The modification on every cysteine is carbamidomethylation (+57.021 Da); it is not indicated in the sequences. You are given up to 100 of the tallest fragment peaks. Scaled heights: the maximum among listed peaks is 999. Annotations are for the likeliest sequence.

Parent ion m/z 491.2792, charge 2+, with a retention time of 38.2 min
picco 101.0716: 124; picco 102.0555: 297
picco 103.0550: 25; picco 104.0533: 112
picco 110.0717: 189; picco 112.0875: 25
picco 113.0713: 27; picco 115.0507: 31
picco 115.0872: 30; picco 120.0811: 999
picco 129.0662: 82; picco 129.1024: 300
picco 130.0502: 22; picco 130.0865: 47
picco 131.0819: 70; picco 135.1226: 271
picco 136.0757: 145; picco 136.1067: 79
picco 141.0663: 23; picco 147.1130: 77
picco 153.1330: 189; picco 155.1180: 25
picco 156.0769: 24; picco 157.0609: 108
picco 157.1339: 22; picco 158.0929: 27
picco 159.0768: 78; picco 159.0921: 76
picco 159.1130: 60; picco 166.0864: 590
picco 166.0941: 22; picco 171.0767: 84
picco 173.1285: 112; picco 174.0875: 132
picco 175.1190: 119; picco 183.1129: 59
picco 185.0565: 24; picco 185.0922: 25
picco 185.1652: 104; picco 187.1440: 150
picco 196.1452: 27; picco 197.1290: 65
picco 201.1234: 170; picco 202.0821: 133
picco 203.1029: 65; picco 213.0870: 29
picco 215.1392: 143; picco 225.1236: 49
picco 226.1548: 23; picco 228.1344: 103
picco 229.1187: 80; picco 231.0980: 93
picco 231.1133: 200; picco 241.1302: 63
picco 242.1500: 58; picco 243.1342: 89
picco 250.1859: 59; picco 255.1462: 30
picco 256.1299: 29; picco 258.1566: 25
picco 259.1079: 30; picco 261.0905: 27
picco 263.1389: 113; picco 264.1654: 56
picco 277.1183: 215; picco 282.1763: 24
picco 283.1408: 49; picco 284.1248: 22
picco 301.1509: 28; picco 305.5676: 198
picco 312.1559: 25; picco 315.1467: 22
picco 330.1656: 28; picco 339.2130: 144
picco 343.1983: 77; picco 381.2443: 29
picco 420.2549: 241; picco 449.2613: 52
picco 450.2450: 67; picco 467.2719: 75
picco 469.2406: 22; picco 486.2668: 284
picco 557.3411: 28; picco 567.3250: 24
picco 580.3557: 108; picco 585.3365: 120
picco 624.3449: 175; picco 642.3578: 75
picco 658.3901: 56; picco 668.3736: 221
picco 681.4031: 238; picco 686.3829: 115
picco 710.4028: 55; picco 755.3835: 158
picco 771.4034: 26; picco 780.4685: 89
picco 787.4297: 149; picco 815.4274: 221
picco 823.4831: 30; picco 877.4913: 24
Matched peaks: y1 +K(+6) (153.1330), y2 +W (339.2130), y3 +Q (467.2719), y4 +L (580.3557), y5 +T (681.4031), y6 +V (780.4685), b2 +NS (202.0821), b3 +V (301.1509), y1-H2O (135.1226), y1-NH3 (136.1067), y3-H2O (449.2613), y3-NH3 (450.2450), b2-NH3 (185.0565), b3-H2O (283.1408), b3-NH3 (284.1248), a2 (174.0875), Q immonium (101.0716), W immonium (159.0921)
Peptide: NSVTLQWK(+6) (0.90)
Modified residues: a heavy SILAC label on K8
Molecular formula: C38[13C]6H70N12O13
Calculated mass: 980.5387 Da
Precursor mass error: +5.3 ppm
Intensity explained: 18%
Cleavages seen: 6 of 7
Protein: Titin (Ttn, A2ASS6)
Taxon: Mus musculus
Neutral mass: 980.544 Da
Residues whose order the peaks leave open: N1-S2

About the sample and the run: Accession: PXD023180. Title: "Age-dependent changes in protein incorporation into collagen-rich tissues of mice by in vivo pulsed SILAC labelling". The sample comes from Mus musculus. Sample conditions: treatment: pulsed SILAC heavy lysine diet. The enzyme used for digestion was trypsin. Ion dissociation was performed by HCD.